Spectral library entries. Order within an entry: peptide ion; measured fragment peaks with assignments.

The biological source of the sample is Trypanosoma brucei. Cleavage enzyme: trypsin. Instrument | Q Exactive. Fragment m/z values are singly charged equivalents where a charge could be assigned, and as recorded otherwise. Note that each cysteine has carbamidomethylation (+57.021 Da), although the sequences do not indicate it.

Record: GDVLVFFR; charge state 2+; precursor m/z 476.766
101.072[3]
104.053[1]
110.072[2]
112.087[1] immonium R-NH3
115.087[1]
116.071[1]
120.081[23] immonium F
127.051[8]
129.103[5]
130.066[4]
130.087[3]
131.082[1]
131.118[4]
133.086[1]
136.076[6]
141.066[1]
145.061[4] a2
147.113[4]
158.093[5] y1-NH3
159.092[4]
169.061[1]
173.056[9] b2
175.119[26] y1
185.165[17] int(VL-CO)
186.088[2]
187.108[2]
190.098[3]
200.140[1]
201.124[7]
213.160[10] int(VL)
219.149[2] int(VF-CO)
226.119[5]
233.165[3]
242.151[3]
244.130[7] a3
244.166[4]
247.075[2]
247.144[4] int(VF)
267.150[5] int(FF-CO)
272.125[41] b3
295.144[3] int(FF)
305.162[14] y2-NH3
322.188[9] y2
326.171[2]
339.204[3]
340.189[2]
357.214[3] a4
360.230[1] int(LVF)
385.209[6] b4
434.219[1]
446.272[2]
452.231[9] y3-NH3
467.227[2]
469.257[50] y3
551.301[3] y4-NH3
559.356[2]
568.326[100] y4
580.309[2]
681.409[81] y5
692.401[3]
706.424[3]
711.350[11]
780.479[11] y6
822.389[1]
Assignment confidence: secure

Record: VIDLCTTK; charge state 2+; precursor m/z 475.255
102.056[5]
110.072[10]
112.088[3]
120.081[11]
129.103[25] y1-H2O
130.087[7] y1-NH3
133.043[7] immonium C(cam)
136.076[41]
141.066[3]
143.118[4]
147.113[13] y1
159.077[3]
169.134[4]
171.113[4]
175.119[15]
183.113[7]
183.149[3]
185.165[75] a2
187.072[3]
187.144[3]
197.129[4]
201.124[10] int(ID-CO)
213.160[12] b2
215.139[3]
229.118[9] int(ID)
230.151[3] y2-H2O
231.098[5]
242.150[4]
248.161[8] y2
249.160[26]
277.155[3]
288.203[5]
298.140[3]
317.193[3]
328.187[3] b3
349.209[13] y3
389.150[7] int(DLC)
399.189[8]
399.697[7]
492.228[3]
509.241[17] y4
546.292[4]
556.323[9]
573.232[4]
605.316[5]
622.324[19] y5
639.303[5]
661.326[11]
671.348[26]
675.331[19]
719.328[5]
737.351[100] y6
798.387[9]
821.437[3]
835.406[8]
835.420[13]
838.396[10]
850.435[25] y7
965.505[3]
1064.566[5]
1138.601[3]
1193.612[10]
1237.669[3]
1294.659[18]
Assignment confidence: secure